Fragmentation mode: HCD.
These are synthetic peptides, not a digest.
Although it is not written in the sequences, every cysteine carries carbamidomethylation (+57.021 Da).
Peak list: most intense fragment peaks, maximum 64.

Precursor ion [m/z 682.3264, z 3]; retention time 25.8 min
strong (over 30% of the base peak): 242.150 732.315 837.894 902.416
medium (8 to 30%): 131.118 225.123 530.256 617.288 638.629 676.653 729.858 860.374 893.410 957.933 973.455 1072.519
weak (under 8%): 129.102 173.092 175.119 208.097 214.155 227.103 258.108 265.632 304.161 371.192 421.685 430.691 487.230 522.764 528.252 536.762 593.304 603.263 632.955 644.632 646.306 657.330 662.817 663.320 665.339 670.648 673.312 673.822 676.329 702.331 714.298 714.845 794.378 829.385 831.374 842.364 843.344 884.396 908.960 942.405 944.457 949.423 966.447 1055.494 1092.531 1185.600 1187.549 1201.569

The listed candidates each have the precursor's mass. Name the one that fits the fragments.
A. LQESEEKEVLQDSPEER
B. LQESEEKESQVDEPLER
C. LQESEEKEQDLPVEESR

Answer: A
The number of matched b and y ions is 25 for A, 15 for B and 15 for C.

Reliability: 0.99
Peak assignments:
y1+ 175.119
y2+ 304.161
y4+ 530.256
y4++ 265.632
y5+ 617.288
y6+ 732.315
y7+ 860.374
y7++ 430.691
y10+ 1201.569
y11++ 665.339
y12++ 729.858
y13++ 794.378
y14++ 837.894
y15++ 902.416
y16++ 966.447
y16+++ 644.632
b2+ 242.150
b3+ 371.192
b8+ 973.455
b8++ 487.230
b9+ 1072.519
b9++ 536.762
b10+ 1185.600
b10++ 593.304
b11++ 657.330
b12++ 714.845
y6-H2O+ 714.298
y7-H2O+ 842.364
y7-NH3+ 843.344
y7-H2O++ 421.685
y14-NH3++ 829.385
y15-H2O++ 893.410
y16-NH3++ 957.933
b2-NH3+ 225.123
b9-NH3+ 1055.494
b9-NH3++ 528.252
a2+ 214.155
precursor-H2O+++ 676.329
precursor-NH3+++ 676.653
PE internal 227.103
QE internal 258.108